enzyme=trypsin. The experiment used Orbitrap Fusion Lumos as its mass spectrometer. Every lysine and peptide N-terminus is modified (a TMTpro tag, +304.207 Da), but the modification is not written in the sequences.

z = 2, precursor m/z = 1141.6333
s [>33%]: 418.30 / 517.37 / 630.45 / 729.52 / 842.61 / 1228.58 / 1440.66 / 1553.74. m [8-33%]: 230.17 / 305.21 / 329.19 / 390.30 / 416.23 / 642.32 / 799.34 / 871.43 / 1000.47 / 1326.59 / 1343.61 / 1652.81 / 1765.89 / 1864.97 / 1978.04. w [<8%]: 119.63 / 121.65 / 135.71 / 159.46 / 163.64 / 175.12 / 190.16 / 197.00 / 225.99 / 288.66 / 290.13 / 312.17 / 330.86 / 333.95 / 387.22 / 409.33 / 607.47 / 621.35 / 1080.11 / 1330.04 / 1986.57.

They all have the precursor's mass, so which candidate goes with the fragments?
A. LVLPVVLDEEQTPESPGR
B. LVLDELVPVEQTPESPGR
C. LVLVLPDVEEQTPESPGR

Answer: C, LVLVLPDVEEQTPESPGR. Totals of matched b and y ions: 12 for A, 12 for B and 18 for C.

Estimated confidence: very high
Ions assigned: 1440.66: y13; 630.45: b3; 418.30: b1; 729.52: b4; 517.37: b2; 1228.58: y11; 1553.74: y14; 842.61: b5; 305.21: whole tag; 416.23: y4; 1765.89: y16; 1652.81: y15; 390.30: a1; 642.32: y6; 1000.47: y9; 1864.97: y17; 871.43: y8; 1343.61: y12; 329.19: y3; 1326.59: y12-NH3; 312.17: y3-NH3; 175.12: y1